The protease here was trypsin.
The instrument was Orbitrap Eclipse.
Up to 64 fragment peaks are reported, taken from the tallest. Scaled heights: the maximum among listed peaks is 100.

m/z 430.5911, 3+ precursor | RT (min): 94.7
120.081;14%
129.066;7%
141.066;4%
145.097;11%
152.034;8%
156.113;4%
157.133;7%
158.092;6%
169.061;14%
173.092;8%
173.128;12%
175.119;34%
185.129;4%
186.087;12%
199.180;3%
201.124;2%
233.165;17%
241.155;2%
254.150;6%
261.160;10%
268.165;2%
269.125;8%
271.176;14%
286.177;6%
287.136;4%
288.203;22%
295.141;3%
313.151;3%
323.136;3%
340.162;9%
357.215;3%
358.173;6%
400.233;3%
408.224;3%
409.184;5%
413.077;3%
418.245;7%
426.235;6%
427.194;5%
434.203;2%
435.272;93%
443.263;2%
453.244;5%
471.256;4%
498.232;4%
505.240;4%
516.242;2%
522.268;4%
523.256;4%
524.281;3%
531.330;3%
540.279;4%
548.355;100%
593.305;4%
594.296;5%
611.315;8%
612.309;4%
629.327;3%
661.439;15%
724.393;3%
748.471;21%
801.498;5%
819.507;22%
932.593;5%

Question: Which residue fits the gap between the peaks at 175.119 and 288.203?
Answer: Gap: 113.084 | Match: leucine or isoleucine (L/I) | Residue mass: 113.084

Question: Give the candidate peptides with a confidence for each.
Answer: GQTAIASILFLR (0.99)

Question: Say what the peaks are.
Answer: imm F (120.08), internal TA-CO (145.10), internal AI-CO (157.13), a2+ (158.09), b2-NH3+ (169.06), internal TA (173.09), internal SI-CO (173.13), y1+ (175.12), internal AI (185.13), b2+ (186.09), internal SI (201.12), internal LF-CO (233.17), internal LF (261.16), internal TAI-H2O (268.17), b3-H2O+ (269.13), y2-NH3+ (271.18), internal TAI (286.18), b3+ (287.14), y2+ (288.20), b4-H2O+ (340.16), internal TAIA (357.22), b4+ (358.17), y3-NH3+ (418.25), y3+ (435.27), a5+ (443.26), b5-H2O+ (453.24), b5+ (471.26), b6-H2O+ (524.28), y4-NH3+ (531.33), y4+ (548.36), b7-H2O+ (611.32), b7+ (629.33), y5+ (661.44), b8-H2O+ (724.39), y6+ (748.47), y7-H2O+ (801.50), y7+ (819.51), y8+ (932.59)

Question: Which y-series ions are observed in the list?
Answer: y1, y2, y3, y4, y5, y6, y7 and y8.

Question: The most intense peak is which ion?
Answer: The signal at m/z 548.355 is annotated y4+: the last 4 residues (LFLR), charge 1+.

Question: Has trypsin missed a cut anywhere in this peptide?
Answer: No, none.